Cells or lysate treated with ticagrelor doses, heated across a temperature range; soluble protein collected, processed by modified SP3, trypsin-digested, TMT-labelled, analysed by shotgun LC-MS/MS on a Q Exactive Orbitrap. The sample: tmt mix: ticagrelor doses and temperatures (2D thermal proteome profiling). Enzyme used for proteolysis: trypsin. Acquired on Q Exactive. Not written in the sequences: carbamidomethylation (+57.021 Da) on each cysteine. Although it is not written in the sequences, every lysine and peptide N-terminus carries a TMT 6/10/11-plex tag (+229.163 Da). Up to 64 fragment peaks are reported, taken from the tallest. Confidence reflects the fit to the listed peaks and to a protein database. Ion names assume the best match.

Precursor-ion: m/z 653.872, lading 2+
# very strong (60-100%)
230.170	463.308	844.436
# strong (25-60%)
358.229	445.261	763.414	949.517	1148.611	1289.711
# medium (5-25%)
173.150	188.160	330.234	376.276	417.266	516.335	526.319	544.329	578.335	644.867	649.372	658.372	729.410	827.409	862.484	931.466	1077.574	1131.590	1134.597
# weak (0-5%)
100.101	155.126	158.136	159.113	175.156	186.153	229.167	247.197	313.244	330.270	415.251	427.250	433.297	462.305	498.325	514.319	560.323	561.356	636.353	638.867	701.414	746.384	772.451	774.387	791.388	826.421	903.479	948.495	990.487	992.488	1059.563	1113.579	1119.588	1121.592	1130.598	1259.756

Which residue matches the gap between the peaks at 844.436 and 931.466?
Observed difference: 87.030. Matching residue: serine (S). Residue mass: 87.032.

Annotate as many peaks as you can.
y1 at 376.276, y2 at 463.308, y3 at 578.335, y4 at 649.372, y5 at 763.414, y6 at 862.484, y7 at 949.517, b1 at 358.229, b2 at 445.261, b3 at 544.329, b4 at 658.372, b5 at 729.410, b6 at 844.436, b7 at 931.466, y3-H2O at 560.323, y5-NH3 at 746.384, b2-H2O at 427.250, b3-H2O at 526.319, b6-H2O at 826.421, b6-NH3 at 827.409, a1 at 330.234, a2 at 417.266, a3 at 516.335, a5 at 701.414, a7 at 903.479, parent-H2O 2+ at 644.867, whole tag at 230.170

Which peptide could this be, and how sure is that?
QSVNADSK - confident, 99%

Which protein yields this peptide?
FAD-binding domain-containing protein (QU38_05310, A0AA40MJT8), residues 156 to 163; it is shared, with other genes numbering 7.

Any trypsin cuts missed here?
No, none.